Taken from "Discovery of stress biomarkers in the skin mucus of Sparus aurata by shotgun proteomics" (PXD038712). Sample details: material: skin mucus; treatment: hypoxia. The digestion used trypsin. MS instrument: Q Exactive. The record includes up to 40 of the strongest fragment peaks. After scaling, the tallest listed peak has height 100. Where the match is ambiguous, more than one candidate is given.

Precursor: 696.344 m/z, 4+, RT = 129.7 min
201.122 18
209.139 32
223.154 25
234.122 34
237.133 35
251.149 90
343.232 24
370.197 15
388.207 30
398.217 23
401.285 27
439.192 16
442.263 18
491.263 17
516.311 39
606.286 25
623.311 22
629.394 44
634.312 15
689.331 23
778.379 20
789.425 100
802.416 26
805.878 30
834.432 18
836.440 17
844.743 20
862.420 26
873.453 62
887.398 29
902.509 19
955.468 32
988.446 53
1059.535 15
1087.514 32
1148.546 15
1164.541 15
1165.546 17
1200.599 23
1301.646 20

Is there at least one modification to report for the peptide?
Yes, the following: carbamidomethylation on C23.

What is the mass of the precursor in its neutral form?
From (m/z − 1.00728) × 4 we get 2781.347 Da.

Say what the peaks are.
y4 491.263; y5 +D 606.286; y8 +GSH 887.398; y9 +T 988.446; y10 +V 1087.514; y11 +L 1200.599; y12 +T 1301.646; y15²⁺ +DGH 805.878; y16²⁺ +I 862.420; y17²⁺ +W 955.468; y21²⁺ 1148.546; y23³⁺ +HV 844.743; b2 +LH 251.149; b3 +H 388.207; b6 +VSD 689.331; b7 +L 802.416; b8 +A 873.453; b9 +W 1059.535; b3-H2O 370.197; a2 223.154; VT internal 201.122; HV-CO internal 209.139; HV internal 237.133; HVSD internal 439.192

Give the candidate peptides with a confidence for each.
#1 LHHVSDLAWIDGHTLVTGSHDAC(+57.02)IK - highly likely

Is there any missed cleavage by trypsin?
No site was missed.

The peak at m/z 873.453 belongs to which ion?
m/z 873.453 corresponds to b8, i.e. the first 8 residues (LHHVSDLA), charge 1+.

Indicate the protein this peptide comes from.
WD repeat domain 1 (WDR1, A0A671UFB5), residues 580 to 604.